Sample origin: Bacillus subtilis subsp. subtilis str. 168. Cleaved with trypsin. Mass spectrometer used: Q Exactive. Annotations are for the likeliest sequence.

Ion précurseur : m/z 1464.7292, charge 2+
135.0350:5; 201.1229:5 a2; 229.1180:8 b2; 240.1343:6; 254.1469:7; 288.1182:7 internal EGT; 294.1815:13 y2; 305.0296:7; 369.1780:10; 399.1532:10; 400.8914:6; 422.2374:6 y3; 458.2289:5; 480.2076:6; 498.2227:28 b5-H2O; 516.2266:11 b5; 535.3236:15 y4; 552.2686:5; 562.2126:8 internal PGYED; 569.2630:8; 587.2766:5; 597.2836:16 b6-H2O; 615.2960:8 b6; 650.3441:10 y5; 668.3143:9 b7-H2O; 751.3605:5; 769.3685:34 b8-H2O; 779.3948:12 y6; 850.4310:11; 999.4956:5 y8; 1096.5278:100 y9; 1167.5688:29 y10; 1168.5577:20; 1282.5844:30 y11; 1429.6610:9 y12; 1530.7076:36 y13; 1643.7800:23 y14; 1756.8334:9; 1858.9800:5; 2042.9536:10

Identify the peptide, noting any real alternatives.
1. VEEGTVATVGQTIITFDAPGYEDLQFK: 99%

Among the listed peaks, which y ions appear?
y2, y3, y4, y5, y6, y8, y9, y10, y11, y12, y13 and y14.